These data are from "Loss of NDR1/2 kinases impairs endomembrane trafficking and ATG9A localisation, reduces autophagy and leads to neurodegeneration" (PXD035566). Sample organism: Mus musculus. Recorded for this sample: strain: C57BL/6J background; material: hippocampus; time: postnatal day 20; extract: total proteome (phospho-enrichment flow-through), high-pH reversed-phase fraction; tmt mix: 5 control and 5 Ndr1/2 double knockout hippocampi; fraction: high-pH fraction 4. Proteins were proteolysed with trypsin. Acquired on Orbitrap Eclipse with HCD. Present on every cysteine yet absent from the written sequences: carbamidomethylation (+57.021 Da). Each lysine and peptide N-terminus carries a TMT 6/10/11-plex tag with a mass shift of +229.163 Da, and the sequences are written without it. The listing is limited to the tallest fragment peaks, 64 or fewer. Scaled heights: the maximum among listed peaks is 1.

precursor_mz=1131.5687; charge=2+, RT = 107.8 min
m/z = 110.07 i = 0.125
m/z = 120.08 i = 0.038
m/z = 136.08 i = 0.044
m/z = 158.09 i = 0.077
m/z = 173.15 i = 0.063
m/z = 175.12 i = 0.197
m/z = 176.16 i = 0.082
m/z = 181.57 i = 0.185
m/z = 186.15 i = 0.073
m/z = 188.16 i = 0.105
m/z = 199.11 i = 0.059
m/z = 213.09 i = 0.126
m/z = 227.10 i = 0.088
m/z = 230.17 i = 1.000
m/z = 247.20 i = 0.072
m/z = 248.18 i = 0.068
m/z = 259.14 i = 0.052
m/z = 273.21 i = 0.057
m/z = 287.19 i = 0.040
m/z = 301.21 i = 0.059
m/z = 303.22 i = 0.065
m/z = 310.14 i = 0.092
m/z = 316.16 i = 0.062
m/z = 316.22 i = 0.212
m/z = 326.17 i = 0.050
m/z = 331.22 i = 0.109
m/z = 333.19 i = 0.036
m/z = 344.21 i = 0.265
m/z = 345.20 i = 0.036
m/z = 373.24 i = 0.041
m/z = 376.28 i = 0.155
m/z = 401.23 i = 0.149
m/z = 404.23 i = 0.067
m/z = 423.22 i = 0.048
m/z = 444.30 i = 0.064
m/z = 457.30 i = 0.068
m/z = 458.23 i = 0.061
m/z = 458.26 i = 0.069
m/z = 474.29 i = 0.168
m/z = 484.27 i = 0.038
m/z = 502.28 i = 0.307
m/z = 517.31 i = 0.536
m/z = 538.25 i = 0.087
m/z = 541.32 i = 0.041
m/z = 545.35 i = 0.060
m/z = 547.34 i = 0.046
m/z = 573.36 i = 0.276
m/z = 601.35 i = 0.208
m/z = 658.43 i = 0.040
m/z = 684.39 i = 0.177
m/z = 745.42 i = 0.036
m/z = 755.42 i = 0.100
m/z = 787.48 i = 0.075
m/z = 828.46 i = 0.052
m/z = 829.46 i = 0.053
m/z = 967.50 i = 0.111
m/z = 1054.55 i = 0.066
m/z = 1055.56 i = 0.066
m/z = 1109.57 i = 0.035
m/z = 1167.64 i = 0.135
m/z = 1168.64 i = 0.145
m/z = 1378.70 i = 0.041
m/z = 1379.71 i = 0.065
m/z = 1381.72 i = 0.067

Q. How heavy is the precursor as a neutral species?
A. (m/z − 1.00728) × 2 = 2261.123 Da.

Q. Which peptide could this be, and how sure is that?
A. NGTVM(+15.99)APDLPEM(+15.99)LDLAGTR - very strong

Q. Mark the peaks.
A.
m/z 175.12: y1
m/z 333.19: y3
m/z 404.23: y4
m/z 517.31: y5
m/z 745.42: y7
m/z 344.21: b1
m/z 401.23: b2
m/z 502.28: b3
m/z 601.35: b4
m/z 158.09: y1-NH3
m/z 259.14: y2-NH3
m/z 316.16: y3-NH3
m/z 828.46: y8-CH4SO
m/z 1054.55: y10-CH4SO
m/z 1167.64: y11-CH4SO
m/z 1379.71: y13-CH4SO
m/z 484.27: b3-H2O
m/z 684.39: b5-CH4SO
m/z 755.42: b6-CH4SO
m/z 967.50: b8-CH4SO
m/z 316.22: a1
m/z 373.24: a2
m/z 474.29: a3
m/z 573.36: a4
m/z 326.17: int PDL
m/z 423.22: int PDLP
m/z 230.17: tag ion
m/z 829.46: y8-CH4SO M+1
m/z 1055.56: y10-CH4SO M+1
m/z 1168.64: y11-CH4SO M+1

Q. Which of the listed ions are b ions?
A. b1, b2, b3 and b4.

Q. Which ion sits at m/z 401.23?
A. The peak at m/z 401.23 comes from b2, that is, the first 2 residues (NG), charge 1+.

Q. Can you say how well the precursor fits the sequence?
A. From the calculated m/z, 1131.5690, an error of -0.3 ppm follows.